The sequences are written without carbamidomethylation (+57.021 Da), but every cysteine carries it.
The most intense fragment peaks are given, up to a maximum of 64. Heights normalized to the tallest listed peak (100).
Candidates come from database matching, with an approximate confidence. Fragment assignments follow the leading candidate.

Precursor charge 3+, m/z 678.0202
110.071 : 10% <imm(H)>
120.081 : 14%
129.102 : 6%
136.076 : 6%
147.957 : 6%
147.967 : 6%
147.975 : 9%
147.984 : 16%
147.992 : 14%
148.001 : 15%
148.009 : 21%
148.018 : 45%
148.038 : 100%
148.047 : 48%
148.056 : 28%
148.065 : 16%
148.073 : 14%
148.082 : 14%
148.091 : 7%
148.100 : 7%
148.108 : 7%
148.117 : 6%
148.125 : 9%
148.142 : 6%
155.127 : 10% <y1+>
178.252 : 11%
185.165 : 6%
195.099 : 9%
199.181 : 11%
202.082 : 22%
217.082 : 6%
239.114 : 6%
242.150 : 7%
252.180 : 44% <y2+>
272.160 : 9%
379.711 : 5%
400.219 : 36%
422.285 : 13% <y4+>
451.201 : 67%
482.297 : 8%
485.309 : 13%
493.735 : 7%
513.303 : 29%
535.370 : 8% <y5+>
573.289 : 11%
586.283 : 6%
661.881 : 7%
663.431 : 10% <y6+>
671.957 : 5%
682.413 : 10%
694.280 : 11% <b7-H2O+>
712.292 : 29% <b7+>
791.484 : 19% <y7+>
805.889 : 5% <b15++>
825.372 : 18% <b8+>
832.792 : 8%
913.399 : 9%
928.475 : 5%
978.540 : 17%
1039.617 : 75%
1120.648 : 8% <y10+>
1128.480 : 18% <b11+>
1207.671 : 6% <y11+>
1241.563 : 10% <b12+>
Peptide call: HSVDGESLSSELQQLGLPK(+8)
Confidence: secure
Modified residues: a heavy SILAC label on K19
Molecular formula: C80[13C]6H142N22[15N]2O32
Theoretical neutral mass: 2031.0364 Da
Precursor mass error: +1.2 ppm
Share of listed intensity explained: 21%
Species: Homo sapiens
Order taken from the database: H1-S7, S10-E11, G16-L17

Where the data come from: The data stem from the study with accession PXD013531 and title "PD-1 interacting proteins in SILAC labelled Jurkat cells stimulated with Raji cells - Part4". The sample was prepared from Homo sapiens. Proteolysis: trypsin. MS instrument: Orbitrap Fusion Lumos. The peak lists were processed by MaxQuant, which moves fragments of known charge to their 1+ m/z.